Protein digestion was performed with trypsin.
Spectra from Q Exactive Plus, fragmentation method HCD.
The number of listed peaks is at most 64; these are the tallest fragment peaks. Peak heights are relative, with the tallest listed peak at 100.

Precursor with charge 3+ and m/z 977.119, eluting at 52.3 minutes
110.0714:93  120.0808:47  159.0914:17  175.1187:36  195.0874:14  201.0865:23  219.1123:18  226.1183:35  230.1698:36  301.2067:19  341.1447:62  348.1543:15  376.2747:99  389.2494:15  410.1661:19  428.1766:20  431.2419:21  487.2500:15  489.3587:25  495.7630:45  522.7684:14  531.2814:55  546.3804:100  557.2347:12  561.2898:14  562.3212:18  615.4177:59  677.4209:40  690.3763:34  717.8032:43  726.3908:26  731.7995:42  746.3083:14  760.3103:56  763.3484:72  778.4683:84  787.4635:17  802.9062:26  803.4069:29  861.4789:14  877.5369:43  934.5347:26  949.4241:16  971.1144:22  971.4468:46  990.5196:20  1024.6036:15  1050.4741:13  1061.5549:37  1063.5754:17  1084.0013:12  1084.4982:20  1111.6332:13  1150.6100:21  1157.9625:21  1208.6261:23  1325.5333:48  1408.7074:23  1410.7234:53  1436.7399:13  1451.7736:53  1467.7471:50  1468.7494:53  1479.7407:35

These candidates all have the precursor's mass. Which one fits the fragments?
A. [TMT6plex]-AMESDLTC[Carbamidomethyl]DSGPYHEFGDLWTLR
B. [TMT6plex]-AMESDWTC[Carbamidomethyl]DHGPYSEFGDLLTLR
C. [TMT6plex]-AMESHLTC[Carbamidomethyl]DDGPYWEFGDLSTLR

B, namely [TMT6plex]-AMESDWTC[Carbamidomethyl]DHGPYSEFGDLLTLR. Totals of matched b and y ions: 6 for A, 20 for B and 4 for C.

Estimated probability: 99%
Assigned peaks:
| m/z | ion |
|---|---|
| 110.0714 | imm(H) |
| 120.0808 | imm(F) |
| 159.0914 | imm(W) |
| 175.1187 | y1 |
| 195.0874 | internal-HG |
| 230.1698 | tag ion |
| 301.2067 | b1 |
| 348.1543 | internal-PYS |
| 389.2494 | y3 |
| 561.2898 | b3 |
| 615.4177 | y5 |
| 731.7995 | b10^2 |
| 760.3103 | b11^2 |
| 763.3484 | b5 |
| 787.4635 | y7 |
| 802.9062 | y14^2 |
| 803.4069 | y14^2+i |
| 934.5347 | y8 |
| 949.4241 | b6 |
| 971.1144 | p-H2O^3 |
| 971.4468 | p-NH3^3 |
| 1050.4741 | b7 |
| 1063.5754 | y9 |
| 1084.0013 | y18^2 |
| 1084.4982 | y18^2+i |
| 1150.6100 | y10 |
| 1157.9625 | b18^2 |
| 1325.5333 | b9 |
| 1410.7234 | y12 |
| 1467.7471 | y13 |
| 1468.7494 | y13+i |